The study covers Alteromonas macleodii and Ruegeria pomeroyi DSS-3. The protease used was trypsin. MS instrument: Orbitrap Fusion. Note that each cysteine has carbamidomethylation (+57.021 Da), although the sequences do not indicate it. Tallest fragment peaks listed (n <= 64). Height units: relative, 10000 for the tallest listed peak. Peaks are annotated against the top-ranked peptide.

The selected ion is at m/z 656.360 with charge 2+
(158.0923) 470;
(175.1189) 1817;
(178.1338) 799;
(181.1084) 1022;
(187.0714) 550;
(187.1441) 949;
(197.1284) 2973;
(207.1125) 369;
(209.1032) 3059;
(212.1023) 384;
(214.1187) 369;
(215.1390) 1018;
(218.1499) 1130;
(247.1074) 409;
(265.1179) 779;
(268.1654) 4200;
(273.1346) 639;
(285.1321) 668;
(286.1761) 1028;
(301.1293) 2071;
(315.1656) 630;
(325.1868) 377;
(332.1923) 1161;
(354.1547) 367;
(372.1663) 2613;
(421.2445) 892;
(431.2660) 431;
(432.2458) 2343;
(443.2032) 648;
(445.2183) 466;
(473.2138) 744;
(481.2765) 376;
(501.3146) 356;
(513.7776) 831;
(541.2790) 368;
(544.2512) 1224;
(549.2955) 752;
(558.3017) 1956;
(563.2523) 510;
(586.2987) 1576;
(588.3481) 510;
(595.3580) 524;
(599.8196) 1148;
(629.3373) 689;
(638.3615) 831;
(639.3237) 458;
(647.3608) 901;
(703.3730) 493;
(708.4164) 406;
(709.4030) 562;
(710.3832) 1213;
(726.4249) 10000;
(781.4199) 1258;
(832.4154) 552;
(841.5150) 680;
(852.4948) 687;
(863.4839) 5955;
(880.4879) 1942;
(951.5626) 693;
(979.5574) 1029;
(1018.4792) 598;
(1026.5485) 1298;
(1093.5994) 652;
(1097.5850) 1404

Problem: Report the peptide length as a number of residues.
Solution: Length: 13 residues.

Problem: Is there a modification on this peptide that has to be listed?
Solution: Negative.

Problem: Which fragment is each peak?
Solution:
  175.1189 y1
  501.3146 y5
  726.4249 y8
  863.4839 y9
  432.2458 y9++
  1026.5485 y10
  513.7776 y10++
  1097.5850 y11
  549.2955 y11++
  599.8196 y12++
  215.1390 b2
  286.1761 b3
  586.2987 b5
  158.0923 y1-NH3
  638.3615 y7-NH3
  709.4030 y8-NH3
  197.1284 b2-H2O
  268.1654 b3-H2O
  639.3237 b6-H2O
  187.1441 a2
  558.3017 a5
  647.3608 p-H2O++
  181.1084 HA-CO internal
  209.1032 HA internal
  212.1023 PGG internal
  273.1346 YH-CO internal
  301.1293 YH internal
  325.1868 PGGL internal
  372.1663 AYH internal
  443.2032 AYHA internal
  473.2138 TAYH internal
  481.2765 PGGLGV internal

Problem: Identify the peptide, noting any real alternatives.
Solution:
1) ITAYHAPGGLGVR	0.99
Likely interfering peptide: RPVLEDAVVNAK, 2+, precursor 655.87. Ions: y2 218.1499, y3 332.1923, b5 595.3580, b6 710.3832, b7 781.4199, b8 880.4879, b9 979.5574, b10 1093.5994